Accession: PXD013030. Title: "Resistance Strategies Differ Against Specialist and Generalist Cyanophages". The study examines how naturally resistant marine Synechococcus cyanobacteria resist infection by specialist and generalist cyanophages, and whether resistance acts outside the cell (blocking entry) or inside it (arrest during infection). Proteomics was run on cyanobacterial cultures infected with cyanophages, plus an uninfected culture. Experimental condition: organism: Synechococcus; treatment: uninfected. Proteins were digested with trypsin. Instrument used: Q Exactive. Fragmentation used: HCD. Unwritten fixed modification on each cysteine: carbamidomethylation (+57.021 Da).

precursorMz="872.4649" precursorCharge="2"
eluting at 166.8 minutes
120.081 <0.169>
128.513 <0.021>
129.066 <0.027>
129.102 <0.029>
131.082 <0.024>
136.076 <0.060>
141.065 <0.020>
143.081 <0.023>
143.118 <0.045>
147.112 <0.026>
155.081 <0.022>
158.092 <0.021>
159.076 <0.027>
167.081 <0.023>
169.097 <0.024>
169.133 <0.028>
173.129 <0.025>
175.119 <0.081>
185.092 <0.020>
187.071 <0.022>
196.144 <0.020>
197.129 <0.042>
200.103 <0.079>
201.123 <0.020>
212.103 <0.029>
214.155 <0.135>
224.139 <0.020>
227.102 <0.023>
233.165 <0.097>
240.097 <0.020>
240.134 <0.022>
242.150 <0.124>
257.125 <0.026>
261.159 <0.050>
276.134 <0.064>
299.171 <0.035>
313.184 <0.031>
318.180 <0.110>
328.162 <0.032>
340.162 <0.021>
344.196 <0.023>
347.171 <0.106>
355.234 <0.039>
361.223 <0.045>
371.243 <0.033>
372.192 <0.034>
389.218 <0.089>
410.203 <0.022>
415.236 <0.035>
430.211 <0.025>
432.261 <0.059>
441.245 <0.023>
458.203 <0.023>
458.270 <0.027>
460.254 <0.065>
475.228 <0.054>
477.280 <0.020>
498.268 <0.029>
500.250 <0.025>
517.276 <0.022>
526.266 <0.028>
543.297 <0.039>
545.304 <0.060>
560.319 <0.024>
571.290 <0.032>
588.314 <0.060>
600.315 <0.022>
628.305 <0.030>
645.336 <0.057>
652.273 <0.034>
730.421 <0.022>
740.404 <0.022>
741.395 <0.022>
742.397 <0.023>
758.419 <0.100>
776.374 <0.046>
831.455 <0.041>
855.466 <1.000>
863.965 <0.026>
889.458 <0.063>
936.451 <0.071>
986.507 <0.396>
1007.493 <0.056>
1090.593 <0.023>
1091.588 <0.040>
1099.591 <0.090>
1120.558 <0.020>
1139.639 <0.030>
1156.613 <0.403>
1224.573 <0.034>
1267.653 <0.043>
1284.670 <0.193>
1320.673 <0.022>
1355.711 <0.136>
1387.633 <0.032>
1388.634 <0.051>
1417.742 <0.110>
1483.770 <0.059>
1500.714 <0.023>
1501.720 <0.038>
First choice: IFGAAQGLMPGGVSSPVR 99%
Modifications: none
Molecular formula: C77H126N22O22S
Theoretical neutral mass: 1742.9138 Da
Precursor error: +0.8 ppm
Bond coverage: 13 of 17
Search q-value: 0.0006
Assigned peaks: {"120.081": "F immonium", "129.066": "internal GA", "143.081": "internal AA", "155.081": "internal PG", "158.092": "y1-NH3", "167.081": "internal SP-H2O", "169.133": "internal PV-CO", "175.119": "y1", "185.092": "internal SP", "197.129": "internal PV", "200.103": "internal AQ", "212.103": "internal PGG", "233.165": "a2", "257.125": "internal AQG", "261.159": "b2", "276.134": "internal FGA", "299.171": "internal QGL", "318.180": "b3", "328.162": "internal GAAQ", "347.171": "internal FGAA", "361.223": "a4", "371.243": "y3", "389.218": "b4", "430.211": "internal QGLM", "432.261": "a5", "441.245": "y4-NH3", "458.270": "y4", "460.254": "b5", "545.304": "y5", "560.319": "a6", "571.290": "b6-NH3", "588.314": "b6", "628.305": "b7-NH3", "645.336": "b7", "730.421": "a8", "740.404": "b8-H2O", "741.395": "b8-NH3", "758.419": "b8", "855.466": "y9", "889.458": "b9", "986.507": "b10", "1099.591": "y11", "1156.613": "y12", "1267.653": "y13-NH3", "1284.670": "y13", "1355.711": "y14", "1483.770": "y16"}